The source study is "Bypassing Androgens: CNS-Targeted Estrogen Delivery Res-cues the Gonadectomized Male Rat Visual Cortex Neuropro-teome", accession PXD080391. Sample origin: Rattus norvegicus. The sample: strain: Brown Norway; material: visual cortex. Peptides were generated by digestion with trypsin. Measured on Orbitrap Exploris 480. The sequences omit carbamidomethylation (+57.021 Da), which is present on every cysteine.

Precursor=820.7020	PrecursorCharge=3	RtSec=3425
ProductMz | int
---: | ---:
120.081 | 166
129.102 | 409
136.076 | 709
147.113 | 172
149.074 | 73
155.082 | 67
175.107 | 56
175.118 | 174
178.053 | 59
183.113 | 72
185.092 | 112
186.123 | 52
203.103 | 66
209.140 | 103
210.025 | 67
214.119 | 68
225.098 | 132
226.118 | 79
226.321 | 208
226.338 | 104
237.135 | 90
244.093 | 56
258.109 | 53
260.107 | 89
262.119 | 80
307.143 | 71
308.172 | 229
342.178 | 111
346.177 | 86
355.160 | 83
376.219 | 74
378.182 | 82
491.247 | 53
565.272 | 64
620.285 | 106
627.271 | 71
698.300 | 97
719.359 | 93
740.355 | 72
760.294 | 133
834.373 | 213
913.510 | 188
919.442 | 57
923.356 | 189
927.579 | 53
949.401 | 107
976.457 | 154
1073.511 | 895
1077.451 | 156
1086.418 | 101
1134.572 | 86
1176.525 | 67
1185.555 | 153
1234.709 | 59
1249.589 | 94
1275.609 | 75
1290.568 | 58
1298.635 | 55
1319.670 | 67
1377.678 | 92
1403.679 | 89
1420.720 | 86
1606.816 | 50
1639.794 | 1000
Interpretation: MQDQQEYYVTTPGAEVEDTQK
How sure: confident
Mods: none
Elemental formula: C104H158N26O41S
Precursor mass error: +1.8 ppm
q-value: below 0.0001
Peak identities:
- 129.10: y1-H2O
- 136.08: Imm-Y
- 147.11: y1
- 226.12: int(PGA)
- 258.11: int(GAE)
- 260.11: b2
- 355.16: int(PGAE)
- 376.22: y3
- 491.25: y4
- 620.29: y5
- 719.36: y6
- 760.29: b6
- 919.44: y8
- 923.36: b7
- 976.46: y9
- 1073.51: y10
- 1086.42: b8
- 1275.61: y12